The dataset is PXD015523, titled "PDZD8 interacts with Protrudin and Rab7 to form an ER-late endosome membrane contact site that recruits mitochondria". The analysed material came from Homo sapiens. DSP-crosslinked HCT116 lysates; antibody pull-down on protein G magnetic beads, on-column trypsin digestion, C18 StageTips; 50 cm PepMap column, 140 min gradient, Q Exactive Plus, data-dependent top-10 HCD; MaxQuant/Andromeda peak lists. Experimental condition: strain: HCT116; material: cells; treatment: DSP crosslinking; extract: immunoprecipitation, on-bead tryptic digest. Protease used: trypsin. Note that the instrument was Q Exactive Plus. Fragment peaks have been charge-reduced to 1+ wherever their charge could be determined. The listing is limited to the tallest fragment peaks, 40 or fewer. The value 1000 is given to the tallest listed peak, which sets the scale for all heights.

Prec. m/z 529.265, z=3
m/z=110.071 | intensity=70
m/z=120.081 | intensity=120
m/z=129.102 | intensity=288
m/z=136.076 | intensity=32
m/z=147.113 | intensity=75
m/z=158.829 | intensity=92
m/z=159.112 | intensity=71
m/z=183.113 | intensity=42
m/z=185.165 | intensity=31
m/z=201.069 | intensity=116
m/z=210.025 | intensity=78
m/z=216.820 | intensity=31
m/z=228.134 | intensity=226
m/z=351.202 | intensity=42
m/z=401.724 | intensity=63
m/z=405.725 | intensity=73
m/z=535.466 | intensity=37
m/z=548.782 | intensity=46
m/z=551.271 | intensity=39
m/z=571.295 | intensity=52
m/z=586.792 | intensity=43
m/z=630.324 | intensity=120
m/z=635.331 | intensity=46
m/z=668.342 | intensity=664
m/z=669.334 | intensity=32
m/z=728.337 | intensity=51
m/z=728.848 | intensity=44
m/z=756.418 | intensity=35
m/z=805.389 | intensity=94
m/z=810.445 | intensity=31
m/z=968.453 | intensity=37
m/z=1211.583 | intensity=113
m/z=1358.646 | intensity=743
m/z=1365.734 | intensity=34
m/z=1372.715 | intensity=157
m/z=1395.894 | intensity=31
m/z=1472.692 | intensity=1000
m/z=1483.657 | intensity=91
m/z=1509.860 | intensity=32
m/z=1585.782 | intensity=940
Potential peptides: {"INFDKYHPGYFGK": "almost certain, 99%"}
Chemical formula: C77H104N18O19
Monoisotopic mass: 1584.7725 Da
Explained intensity: 76%
Source protein: Large ribosomal subunit protein uL15 (RPL27A, P46776)
Residues the ladder does not order: P8-Y10, F11-G12
Identified fragments:
- 147.113: y1
- 351.202: y3
- 668.342: y6
- 805.389: y7
- 968.453: y8
- 548.782: y9 2+
- 1211.583: y10
- 1358.646: y11
- 1472.692: y12
- 228.134: b2
- 129.102: y1-H2O
- 728.337: y12-NH3 2+
- 1585.782: precursor
- 110.071: H immonium
- 120.081: F immonium
- 136.076: Y immonium